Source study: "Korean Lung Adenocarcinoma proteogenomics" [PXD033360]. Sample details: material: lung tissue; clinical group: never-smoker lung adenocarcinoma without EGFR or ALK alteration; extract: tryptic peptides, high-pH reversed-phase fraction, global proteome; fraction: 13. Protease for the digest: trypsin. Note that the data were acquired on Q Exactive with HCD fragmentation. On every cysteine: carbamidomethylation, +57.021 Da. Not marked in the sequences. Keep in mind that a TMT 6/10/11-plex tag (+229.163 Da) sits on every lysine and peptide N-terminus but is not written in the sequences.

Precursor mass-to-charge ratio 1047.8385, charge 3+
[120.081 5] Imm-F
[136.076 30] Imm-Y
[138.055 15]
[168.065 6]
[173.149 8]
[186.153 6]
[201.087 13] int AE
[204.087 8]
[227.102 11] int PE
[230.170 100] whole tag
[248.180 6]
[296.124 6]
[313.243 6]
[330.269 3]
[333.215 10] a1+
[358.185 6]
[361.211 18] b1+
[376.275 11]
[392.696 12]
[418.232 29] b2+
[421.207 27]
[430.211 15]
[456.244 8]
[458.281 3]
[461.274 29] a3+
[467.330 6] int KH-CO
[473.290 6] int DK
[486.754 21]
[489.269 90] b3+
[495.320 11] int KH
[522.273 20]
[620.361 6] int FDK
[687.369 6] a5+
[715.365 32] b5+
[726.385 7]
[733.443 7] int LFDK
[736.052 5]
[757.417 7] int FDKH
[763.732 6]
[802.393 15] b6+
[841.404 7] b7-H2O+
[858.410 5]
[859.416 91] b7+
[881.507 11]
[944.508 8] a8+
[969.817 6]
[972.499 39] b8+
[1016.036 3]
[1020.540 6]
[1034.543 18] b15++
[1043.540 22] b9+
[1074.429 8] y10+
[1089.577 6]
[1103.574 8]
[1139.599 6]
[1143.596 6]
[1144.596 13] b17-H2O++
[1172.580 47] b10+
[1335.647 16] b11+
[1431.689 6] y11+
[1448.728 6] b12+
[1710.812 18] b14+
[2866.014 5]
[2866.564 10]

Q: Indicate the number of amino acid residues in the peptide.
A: The peptide has 25 residues.

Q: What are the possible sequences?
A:
- MGAPESGLAEYLFDKHTLGDSDNES | high

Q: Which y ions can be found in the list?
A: y10 and y11.

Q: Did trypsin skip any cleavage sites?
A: 1 altogether: after K15.